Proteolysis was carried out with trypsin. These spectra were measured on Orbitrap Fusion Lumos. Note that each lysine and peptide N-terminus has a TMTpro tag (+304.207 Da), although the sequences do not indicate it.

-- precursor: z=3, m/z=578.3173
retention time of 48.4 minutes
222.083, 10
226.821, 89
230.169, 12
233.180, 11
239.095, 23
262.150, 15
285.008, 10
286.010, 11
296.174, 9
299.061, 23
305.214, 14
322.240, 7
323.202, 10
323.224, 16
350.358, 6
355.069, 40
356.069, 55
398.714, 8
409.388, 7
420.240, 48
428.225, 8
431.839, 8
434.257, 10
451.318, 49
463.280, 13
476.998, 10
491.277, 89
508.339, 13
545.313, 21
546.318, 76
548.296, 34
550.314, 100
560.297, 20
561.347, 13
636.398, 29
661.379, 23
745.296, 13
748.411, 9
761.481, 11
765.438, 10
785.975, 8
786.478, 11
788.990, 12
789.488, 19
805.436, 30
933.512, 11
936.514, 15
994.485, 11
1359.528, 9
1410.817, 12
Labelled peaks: cleaved tag (305.21); b1 (420.24); y1 (451.32); b2 (548.30); y4 (636.40); b3 (661.38); b4 (748.41); y5 (765.44); b5 (805.44)
First choice: DQISGYEGGAK (near certain, 99%)
Molecular formula: C63[13C]14H123N15[15N]4O25 | Monoisotopic mass: 1731.9289 Da | Precursor error: +0.7 ppm | Matched intensity: 22% | Bonds covered: 8 of 10 | Observed mass: 1731.930 Da | Stretches of unproven order: G8-A10